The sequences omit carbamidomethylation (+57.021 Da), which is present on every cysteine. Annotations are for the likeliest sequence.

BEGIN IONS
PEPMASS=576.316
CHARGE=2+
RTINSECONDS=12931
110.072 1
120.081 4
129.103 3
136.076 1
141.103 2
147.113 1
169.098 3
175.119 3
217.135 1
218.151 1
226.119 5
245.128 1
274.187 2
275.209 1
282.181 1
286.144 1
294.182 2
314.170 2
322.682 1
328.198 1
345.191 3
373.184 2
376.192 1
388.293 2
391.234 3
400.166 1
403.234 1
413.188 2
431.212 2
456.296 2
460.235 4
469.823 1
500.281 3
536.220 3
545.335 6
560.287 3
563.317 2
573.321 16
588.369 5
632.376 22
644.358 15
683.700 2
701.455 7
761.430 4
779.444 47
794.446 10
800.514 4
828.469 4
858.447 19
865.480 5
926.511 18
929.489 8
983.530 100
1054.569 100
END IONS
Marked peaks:
- 175.12: y1
- 632.38: y6
- 779.44: y7
- 926.51: y8
- 983.53: y9
- 1054.57: y10
- 169.10: b2
- 226.12: b3
- 373.18: b4
- 328.20: y3-NH3
- 761.43: y7-H2O
- 141.10: a2
- 345.19: a4
- 120.08: immonium F
Best hit: PAGFFSSLLGR (99%)
Modifications: none
Elemental formula: C54H82N14O14
Explained intensity: 68%
Cleavages seen: 6 of 10
Species: Toxoplasma gondii

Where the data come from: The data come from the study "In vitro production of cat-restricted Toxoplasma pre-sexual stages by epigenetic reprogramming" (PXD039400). The study's record names Homo sapiens and Toxoplasma gondii RH. Experimental condition: strain: RH AP2XII-1 mAID / AP2XI-2 mAID; material: infected human foreskin fibroblast cells; genotype: AP2XII-1 and AP2XI-2 conditional double knockdown (auxin-inducible degron); treatment: indole-3-acetic acid (AP2 depletion); time: 48 h; medium: DMEM with 10% fetal bovine serum. Protease: trypsin. Tandem mass spectra were obtained on Q Exactive HF.